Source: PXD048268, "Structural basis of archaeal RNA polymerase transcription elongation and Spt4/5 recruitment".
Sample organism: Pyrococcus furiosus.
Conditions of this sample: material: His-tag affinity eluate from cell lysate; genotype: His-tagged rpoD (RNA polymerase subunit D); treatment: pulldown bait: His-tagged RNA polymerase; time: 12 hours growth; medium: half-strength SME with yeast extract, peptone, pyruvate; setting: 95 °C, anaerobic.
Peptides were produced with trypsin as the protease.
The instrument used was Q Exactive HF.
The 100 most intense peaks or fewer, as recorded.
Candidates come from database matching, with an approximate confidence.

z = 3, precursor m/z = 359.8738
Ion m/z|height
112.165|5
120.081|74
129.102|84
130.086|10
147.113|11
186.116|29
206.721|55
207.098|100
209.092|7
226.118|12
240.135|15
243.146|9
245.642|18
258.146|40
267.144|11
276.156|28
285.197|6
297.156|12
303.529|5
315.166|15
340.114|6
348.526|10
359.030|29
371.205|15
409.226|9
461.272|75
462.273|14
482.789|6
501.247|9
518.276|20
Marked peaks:
mz,ion
147.11,y1
276.16,y2
461.27,y4
243.15,b2
371.21,b3
518.28,b4
129.10,y1-18
130.09,y1-17
258.15,y2-18
226.12,b2-17
501.25,b4-17
297.16,internal-GKE-18
315.17,internal-GKE
120.08,imm. F
462.27,y4 13C
Candidate: NKQFVGKEK [near certain]
Modified residues: none; Formula: C48H80N14O14; Calculated monoisotopic mass: 1076.5978 Da; Cleavages seen: 6 of 8; Organism: Pyrococcus furiosus; Order not fixed by the main ion series: N1-K2, G6-K7